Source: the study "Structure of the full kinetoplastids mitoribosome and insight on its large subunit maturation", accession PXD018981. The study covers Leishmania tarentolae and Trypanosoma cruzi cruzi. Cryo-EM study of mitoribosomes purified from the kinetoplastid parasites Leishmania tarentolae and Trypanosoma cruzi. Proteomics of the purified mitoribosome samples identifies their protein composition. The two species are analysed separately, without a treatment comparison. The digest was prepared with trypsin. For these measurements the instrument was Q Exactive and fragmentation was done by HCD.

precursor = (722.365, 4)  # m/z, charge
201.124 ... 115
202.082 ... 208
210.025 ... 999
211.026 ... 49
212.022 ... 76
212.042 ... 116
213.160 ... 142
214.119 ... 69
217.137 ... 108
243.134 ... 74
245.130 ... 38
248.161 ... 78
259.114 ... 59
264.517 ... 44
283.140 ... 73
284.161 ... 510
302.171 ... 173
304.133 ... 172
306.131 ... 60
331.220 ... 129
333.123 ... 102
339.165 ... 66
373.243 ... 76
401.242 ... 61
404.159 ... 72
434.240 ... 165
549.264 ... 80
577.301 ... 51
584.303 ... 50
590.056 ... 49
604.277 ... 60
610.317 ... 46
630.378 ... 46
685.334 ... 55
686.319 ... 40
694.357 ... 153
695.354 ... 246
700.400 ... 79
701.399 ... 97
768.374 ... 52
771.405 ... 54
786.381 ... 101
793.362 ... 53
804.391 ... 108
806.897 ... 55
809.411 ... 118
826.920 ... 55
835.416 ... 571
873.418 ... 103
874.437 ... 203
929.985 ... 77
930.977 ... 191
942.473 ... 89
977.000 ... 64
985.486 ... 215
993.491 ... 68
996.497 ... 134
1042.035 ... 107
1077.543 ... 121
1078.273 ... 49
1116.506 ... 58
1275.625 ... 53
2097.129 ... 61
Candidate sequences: {"TSLVNSMALSNVGAVSNRYGSTKDWTK": 0.90}
PTMs: none
Chemical formula: C123H200N36O42S
Calculated monoisotopic mass: 2885.4342 Da
Matched intensity: 35%
Bonds covered: 10 of 26
Source protein: G domain-containing protein (LtaPh_2504800, A0A640KJA2)
Neutral mass: 2885.431 Da
Residues the ladder does not order: T1-L3, N5-M7, S10-V12, A14-K23, T26-K27
Peak labels: 835.416 (y(15)++); 284.161 (b(3)-H2O); 985.486 (y(18)++); 302.171 (b(3)); 434.240 (y(3)); 1077.543 (y(20)++); 804.391 (b(8)); 1042.035 (y(19)++); 333.123 (internal NSM); 786.381 (b(8)-H2O); 549.264 (y(4)); 248.161 (y(2)); 373.243 (a(4)); 404.159 (internal NSMA); 401.242 (b(4)); 826.920 (y(15)-NH3++); 806.897 (y(14)++); 584.303 (b(6)-H2O)